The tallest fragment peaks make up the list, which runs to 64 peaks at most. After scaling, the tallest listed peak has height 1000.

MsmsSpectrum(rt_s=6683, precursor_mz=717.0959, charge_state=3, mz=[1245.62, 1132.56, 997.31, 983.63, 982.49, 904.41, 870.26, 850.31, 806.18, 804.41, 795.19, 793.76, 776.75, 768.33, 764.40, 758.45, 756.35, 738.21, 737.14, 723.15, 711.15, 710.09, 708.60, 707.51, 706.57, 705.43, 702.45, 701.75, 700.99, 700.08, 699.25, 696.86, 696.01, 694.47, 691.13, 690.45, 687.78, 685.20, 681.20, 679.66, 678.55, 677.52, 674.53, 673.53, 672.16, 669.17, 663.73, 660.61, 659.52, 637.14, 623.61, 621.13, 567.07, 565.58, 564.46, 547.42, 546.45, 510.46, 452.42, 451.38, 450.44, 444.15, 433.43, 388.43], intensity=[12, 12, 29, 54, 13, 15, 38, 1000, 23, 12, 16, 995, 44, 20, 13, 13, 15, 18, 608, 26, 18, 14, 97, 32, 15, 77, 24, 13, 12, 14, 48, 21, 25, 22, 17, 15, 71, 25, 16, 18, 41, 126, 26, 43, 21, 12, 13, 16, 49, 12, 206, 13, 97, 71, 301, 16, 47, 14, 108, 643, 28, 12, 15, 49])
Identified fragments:
451.38,y1
452.42,y1 M+1
546.45,y2-18
547.42,y2-18 M+1
564.46,y2
565.58,y2 M+1
567.07,b7^2
623.61,b8^2
659.52,y3-18
660.61,y3-18 M+1
677.52,y3
737.14,b10^2
776.75,y4
793.76,b11^2
850.31,b12^2
Top hit: [TMTpro]-TTSDYFLLQVLLK[TMTpro] (confidence 0.99)
Modifications: a TMTpro tag on the N-terminus and a TMTpro tag on K13
Molecular formula: C89[13C]14H167N17[15N]4O27
Monoisotopic mass: 2148.2691 Da
Backbone bonds with an ion: 6 of 12
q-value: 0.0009
Protein's organism: Homo sapiens
Order taken from the database: T1-L7

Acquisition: Source species: Homo sapiens. Sample details: material: cultured cells; health: pancreatic ductal adenocarcinoma (KRAS mutant); extract: total peptides (global proteome); multiplexed conditions: SCH772984 1 uM vs vehicle (DMSO), 1 h and 24 h; fraction: 8. Digestion was done with trypsin. Instrument used: Orbitrap Fusion Lumos. Fragmentation used: CID. Expect fragment mass errors of up to 0.5 m/z.